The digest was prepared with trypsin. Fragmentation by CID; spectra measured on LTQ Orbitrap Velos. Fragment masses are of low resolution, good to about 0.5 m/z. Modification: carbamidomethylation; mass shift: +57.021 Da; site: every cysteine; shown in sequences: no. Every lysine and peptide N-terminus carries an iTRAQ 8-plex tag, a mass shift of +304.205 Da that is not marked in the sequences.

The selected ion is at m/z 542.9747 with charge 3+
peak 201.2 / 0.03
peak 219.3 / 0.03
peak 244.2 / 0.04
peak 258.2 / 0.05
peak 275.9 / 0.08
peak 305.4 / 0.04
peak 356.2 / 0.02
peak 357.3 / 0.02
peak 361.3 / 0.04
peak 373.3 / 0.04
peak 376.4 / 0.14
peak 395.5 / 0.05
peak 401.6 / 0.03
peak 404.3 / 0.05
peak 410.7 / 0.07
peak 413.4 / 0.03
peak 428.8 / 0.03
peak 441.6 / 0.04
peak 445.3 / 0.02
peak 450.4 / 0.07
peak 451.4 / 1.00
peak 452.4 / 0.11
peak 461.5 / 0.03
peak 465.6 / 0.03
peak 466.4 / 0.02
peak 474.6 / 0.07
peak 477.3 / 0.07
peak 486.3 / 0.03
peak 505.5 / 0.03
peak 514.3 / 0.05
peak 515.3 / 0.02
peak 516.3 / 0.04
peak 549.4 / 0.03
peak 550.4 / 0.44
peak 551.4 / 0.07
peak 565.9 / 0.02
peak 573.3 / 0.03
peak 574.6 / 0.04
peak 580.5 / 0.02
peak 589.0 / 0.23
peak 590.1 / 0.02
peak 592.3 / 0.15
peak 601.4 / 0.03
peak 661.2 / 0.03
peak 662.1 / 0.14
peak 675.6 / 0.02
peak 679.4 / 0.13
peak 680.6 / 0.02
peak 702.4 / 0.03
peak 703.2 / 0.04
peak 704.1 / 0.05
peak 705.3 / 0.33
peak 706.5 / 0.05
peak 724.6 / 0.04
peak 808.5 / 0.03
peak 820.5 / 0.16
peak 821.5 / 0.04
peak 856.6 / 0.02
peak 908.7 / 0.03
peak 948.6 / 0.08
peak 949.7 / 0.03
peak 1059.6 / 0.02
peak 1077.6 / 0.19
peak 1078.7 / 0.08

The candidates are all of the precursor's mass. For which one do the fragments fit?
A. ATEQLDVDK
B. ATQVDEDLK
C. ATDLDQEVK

ATDLDQEVK, option C. Counting the matched b and y ions gives 4 for A, 8 for B and 13 for C.

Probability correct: 99%
Labelled peaks: {"y1": 451.4, "y2": 550.4, "y2++": 275.9, "y3": 679.4, "y4++": 404.3, "b1": 376.4, "b2": 477.3, "b3": 592.3, "b4": 705.3, "b5": 820.5, "b5++": 410.7, "b6": 948.6, "b7": 1077.6, "b8++": 589.0, "y1 iso1": 452.4, "y2 iso1": 551.4, "y3 iso1": 680.6, "b4 iso1": 706.5, "b5 iso1": 821.5, "b6 iso1": 949.7, "b7 iso1": 1078.7}